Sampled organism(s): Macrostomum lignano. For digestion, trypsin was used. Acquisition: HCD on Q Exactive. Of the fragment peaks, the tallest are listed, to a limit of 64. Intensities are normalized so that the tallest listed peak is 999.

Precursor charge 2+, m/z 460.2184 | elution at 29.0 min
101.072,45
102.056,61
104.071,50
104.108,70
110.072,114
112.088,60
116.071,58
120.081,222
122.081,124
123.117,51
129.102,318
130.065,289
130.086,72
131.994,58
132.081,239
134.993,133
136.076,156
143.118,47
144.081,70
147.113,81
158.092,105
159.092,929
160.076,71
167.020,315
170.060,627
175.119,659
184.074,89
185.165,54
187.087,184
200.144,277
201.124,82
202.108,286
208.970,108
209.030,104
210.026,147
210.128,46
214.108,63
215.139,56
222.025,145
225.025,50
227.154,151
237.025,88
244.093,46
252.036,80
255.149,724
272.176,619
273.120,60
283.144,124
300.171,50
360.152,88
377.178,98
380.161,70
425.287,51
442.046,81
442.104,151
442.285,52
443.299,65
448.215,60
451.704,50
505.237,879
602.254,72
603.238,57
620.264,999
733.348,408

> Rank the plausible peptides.
WLDGASDR
ID confidence: very high

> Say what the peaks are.
620.264 y6
159.092 imm W
505.237 y5
175.119 y1
272.176 a2
733.348 y7
158.092 y1-NH3
377.178 y3
360.152 y3-NH3
602.254 y6-H2O
273.120 y2-NH3
448.215 y4
112.088 imm R-NH3
603.238 y6-NH3
300.171 b2
451.704 prec-NH3^2
244.093 int DGA

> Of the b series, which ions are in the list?
b2.

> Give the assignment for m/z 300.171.
The peak at m/z 300.171 is assigned to b2, which represents the first 2 residues (WL), charge 1+.

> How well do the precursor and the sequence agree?
Error in ppm: +2.9 (calculated m/z 460.2170).

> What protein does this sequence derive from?
COesterase domain-containing protein (A0A1I8I8G1), residues 1237 to 1244; the same sequence is also encoded elsewhere (other genes: 5).